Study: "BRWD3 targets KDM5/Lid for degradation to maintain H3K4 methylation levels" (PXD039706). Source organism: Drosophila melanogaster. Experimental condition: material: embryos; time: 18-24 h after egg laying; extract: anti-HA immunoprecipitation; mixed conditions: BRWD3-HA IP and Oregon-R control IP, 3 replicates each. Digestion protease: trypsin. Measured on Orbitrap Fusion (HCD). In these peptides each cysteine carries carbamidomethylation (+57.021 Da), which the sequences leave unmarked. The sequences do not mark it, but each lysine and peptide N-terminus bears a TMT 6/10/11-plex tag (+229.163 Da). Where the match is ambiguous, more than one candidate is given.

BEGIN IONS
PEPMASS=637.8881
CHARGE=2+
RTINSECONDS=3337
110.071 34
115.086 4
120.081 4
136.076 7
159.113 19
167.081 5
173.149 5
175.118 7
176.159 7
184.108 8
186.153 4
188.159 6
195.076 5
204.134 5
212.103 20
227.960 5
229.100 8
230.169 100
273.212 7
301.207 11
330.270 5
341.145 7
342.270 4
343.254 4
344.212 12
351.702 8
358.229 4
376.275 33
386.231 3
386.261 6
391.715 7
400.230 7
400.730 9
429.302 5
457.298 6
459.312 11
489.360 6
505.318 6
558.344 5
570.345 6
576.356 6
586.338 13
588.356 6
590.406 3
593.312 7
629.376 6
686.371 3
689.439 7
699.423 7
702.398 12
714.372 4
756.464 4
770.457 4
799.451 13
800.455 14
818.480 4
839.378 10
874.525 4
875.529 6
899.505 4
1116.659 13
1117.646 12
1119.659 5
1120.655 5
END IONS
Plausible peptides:
* NLELAEK 99%
Modified residues: only the fixed ones
Theoretical neutral mass: 1273.7647 Da
Explained intensity: 36%
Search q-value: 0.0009
Protein match: CDC16 (Cdc16, O96679)
Organism: Drosophila melanogaster
Neutral mass: 1273.762 Da
Interpreted peaks: y1+ = 376.275, y2+ = 505.318, y3+ = 576.356, y4+ = 689.439, y5+ = 818.480, b1+ = 344.212, b2+ = 457.298, b3+ = 586.338, b4+ = 699.423, b5+ = 770.457, b6+ = 899.505, a2+ = 429.302, a3+ = 558.344, parent-NH3++ = 629.376, tag ion = 230.169